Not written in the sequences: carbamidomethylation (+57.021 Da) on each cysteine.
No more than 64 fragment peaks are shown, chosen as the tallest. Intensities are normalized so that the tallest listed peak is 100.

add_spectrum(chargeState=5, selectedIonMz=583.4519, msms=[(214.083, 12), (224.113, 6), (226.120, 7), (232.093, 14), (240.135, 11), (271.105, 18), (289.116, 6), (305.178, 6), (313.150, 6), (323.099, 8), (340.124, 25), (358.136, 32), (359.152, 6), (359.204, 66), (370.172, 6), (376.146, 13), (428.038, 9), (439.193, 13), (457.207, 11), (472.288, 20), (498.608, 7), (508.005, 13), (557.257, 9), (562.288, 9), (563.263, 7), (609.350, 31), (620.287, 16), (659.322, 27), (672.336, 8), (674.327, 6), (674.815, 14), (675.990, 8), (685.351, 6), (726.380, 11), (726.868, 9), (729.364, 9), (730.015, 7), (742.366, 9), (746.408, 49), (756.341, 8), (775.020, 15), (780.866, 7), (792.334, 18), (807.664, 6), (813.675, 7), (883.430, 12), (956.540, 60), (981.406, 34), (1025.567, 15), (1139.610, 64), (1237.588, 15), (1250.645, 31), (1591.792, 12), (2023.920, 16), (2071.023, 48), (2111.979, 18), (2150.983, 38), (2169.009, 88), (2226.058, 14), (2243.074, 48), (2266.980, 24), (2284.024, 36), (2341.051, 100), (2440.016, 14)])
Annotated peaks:
214.083 b3-H2O
232.093 b3
271.105 b4-H2O
289.116 b4
305.178 y5 2+
358.136 b5-H2O
359.204 y3
376.146 b5
457.207 b6-H2O
472.288 y4
609.350 y5
674.327 y11-H2O 2+
674.815 y11-NH3 2+
746.408 y6
756.341 y19 3+
813.675 y21 3+
956.540 y8
1025.567 y9-H3PO4
1139.610 y10-H3PO4
1237.588 y10
2111.979 y18-H3PO4
2169.009 y19-H3PO4
2266.980 y19
2284.024 y20-H3PO4
2341.051 y21-H3PO4
Proposed peptide: SGSGSVGN(deam)GSSRYSPS(ph)QNS(ph)PIHHIPSR
Estimated confidence: 90%
Modified residues: deamidation on N8, phosphorylation on S16 and phosphorylation on S19 | Elemental formula: C113H179N39O48P2 | Intensity explained: 56% | Protein: Bcl-2-associated transcription factor 1 (BCLAF1, Q9NYF8) | Location: 272-298 | Species: Homo sapiens | Observed mass: 2912.223 Da

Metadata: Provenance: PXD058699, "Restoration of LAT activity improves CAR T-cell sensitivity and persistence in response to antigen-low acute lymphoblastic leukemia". Source organism: Homo sapiens. Proteins were subjected to digestion with trypsin. The mass spectrometer was Q Exactive HF-X. Fragments with a clear isotope pattern were recalculated as singly charged ions.